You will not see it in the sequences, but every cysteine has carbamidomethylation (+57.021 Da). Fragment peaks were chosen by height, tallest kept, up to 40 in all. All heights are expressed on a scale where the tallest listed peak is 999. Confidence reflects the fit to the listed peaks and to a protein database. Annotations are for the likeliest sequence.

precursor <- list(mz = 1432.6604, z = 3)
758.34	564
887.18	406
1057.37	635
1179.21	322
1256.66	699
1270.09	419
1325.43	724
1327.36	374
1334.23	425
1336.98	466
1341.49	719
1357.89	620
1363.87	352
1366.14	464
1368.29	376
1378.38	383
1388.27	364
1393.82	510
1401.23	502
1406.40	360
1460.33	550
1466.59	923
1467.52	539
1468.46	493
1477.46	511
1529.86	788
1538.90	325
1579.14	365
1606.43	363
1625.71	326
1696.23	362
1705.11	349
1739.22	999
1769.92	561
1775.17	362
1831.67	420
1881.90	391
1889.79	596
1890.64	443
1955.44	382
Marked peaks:
* 758.34 = y7
* 887.18 = y8
* 1057.37 = y10
* 1336.98 = y25 2+
* 1460.33 = y27 2+
* 1625.71 = y16
* 1696.23 = y31 2+
* 1705.11 = b31 2+
* 1769.92 = b32 2+
* 1775.17 = y33 2+
* 1889.79 = y35 2+
Peptide call: EMQENDASMQNVVFDYLHATAFQ[+0.9840]GTPLAQ[+0.9840]AVEGPSENVR, long shot, 15%; else EMQENDASMQN[+0.9840]VVFDYLHATAFQGTPLAQ[+0.9840]AVEGPSENVR, long shot, 10%; else EMQENDASMQ[+0.9840]NVVFDYLHATAFQGTPLAQ[+0.9840]AVEGPSENVR, long shot, 5%; else EMQENDASMQN[+0.9840]VVFDYLHATAFQGTPLAQAVEGPSENVR picked at isotope +1, long shot, 5%; else none of these, likely, 65%
Neutral mass: 4294.959 Da

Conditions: Proteolysis: trypsin. MS/MS fragmentation: CID. Expect fragment mass errors of up to 0.5 m/z.